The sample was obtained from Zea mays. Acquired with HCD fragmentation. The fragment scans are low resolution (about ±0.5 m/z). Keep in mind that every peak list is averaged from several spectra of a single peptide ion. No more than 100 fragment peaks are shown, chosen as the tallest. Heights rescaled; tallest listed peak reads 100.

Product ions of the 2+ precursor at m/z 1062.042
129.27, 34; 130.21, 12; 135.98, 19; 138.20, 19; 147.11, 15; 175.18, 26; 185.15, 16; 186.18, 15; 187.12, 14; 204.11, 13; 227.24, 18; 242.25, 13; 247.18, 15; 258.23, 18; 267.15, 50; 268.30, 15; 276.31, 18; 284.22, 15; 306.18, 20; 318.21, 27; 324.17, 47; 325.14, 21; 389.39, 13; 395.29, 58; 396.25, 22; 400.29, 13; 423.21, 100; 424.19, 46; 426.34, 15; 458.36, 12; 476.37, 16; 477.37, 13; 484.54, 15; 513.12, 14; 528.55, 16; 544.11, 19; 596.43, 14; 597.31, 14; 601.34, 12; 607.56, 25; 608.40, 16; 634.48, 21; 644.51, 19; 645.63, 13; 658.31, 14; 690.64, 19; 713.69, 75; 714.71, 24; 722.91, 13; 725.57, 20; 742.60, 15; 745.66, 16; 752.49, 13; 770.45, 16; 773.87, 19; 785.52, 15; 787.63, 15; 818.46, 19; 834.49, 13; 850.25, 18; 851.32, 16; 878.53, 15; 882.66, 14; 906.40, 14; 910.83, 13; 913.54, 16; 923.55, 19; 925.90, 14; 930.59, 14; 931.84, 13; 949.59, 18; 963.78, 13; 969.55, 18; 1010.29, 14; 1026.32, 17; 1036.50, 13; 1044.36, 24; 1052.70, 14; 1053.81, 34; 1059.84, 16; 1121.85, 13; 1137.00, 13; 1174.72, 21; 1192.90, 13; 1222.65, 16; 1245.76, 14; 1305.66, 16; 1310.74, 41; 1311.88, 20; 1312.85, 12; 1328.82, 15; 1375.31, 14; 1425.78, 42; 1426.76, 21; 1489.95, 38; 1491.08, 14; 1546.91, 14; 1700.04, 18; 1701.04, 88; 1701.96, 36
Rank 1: HEGVPNPFANQ(deam)IQLTSLEK
Certainty: 0.50
Other candidates: HEGVPNPFAN(deam)QIQLTSLEK [0.45]
Peaks accounted for for the leading candidate:
y1-H2O 129.27
y1 147.11
y2-H2O 258.23
b2 267.15
y2 276.31
b3-H2O 306.18
b3 324.17
y3 389.39
a4 395.29
b4 423.21
y4-H2O 458.36
y4 476.37
b6 634.48
y6 690.64
y13++ 745.66
y7 818.46
b8 878.53
y8-H2O 913.54
b9 949.59
y10 1174.72
y11 1245.76
b12 1305.66
y13 1489.95
y13 13C 1491.08
b14 1546.91
y15 1701.04
y15 13C 1701.96